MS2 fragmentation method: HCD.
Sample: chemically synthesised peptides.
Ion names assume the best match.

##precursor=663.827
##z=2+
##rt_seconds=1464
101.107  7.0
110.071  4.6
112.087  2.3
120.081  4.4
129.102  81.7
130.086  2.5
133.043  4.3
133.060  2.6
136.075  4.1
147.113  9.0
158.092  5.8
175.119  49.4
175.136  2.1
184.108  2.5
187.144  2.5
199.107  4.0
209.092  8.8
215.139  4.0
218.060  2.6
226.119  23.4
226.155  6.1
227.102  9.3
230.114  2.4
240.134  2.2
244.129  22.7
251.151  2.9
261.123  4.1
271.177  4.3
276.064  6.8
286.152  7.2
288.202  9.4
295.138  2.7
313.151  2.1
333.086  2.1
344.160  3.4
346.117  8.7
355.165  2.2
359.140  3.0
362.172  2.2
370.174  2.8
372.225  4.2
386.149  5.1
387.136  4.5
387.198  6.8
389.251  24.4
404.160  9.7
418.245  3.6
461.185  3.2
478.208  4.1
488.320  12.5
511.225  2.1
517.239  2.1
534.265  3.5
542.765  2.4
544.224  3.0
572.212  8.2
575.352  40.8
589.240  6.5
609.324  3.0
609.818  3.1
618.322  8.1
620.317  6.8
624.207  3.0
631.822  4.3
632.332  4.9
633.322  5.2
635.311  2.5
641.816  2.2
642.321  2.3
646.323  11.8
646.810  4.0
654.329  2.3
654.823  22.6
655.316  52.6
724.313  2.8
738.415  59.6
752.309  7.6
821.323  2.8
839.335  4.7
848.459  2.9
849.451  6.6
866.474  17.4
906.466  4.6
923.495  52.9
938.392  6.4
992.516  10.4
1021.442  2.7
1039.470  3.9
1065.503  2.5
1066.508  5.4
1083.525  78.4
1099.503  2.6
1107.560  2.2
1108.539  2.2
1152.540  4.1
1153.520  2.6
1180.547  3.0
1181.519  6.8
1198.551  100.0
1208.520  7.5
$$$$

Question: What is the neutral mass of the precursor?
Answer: 1325.639 Da, calculated as (m/z − 1.00728) × 2.

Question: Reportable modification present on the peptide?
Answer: Yes, it is modified: carbamidomethylation on C3.

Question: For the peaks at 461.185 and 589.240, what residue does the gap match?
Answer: The peaks are 128.055 apart, matching glutamine (Q) with residue mass 128.059.

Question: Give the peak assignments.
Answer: a1+ at 101.107; imm. R-NH3 at 112.087; imm. C(cam) at 133.043; imm. Y at 136.075; y1-NH3+ at 158.092; y1+ at 175.119; internal TL-CO at 187.144; internal TL at 215.139; internal C[+57.0215]G at 218.060; b2-H2O+ at 226.119; b2-NH3+ at 227.102; b2+ at 244.129; y2-NH3+ at 271.177; internal DC[+57.0215] at 276.064; y2+ at 288.202; internal DC[+57.0215]G at 333.086; internal C[+57.0215]GQ at 346.117; y3-NH3+ at 372.225; b3-H2O+ at 386.149; b3-NH3+ at 387.136; y3+ at 389.251; b3+ at 404.160; b4+ at 461.185; y4+ at 488.320; b9-H2O++ at 511.225; b5-NH3+ at 572.212; y5+ at 575.352; b5+ at 589.240; precursor-H2O++ at 654.823; precursor-NH3++ at 655.316; a6+ at 724.313; y6+ at 738.415; b6+ at 752.309; b7-H2O+ at 821.323; b7+ at 839.335; y7-H2O+ at 848.459; y7-NH3+ at 849.451; y7+ at 866.474; y8-NH3+ at 906.466; y8+ at 923.495; b9-H2O+ at 1021.442; y9-NH3+ at 1066.508; y9+ at 1083.525; b10+ at 1152.540; y10-H2O+ at 1180.547; y10-NH3+ at 1181.519; y10+ at 1198.551

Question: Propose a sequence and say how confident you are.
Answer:
1) KDC[+57.0215]GQYSVTLR: 99%

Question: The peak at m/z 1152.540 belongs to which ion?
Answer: m/z 1152.540, ion b10+, the first 10 residues (KDCGQYSVTL), charge 1+.

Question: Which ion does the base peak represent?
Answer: The ion observed at m/z 1198.551 is y10+. It represents the last 10 residues (DCGQYSVTLR), charge 1+.

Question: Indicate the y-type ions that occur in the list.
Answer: y1, y2, y3, y4, y5, y6, y7, y8, y9 and y10.

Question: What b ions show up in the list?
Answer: b2, b3, b4, b5, b6, b7 and b10.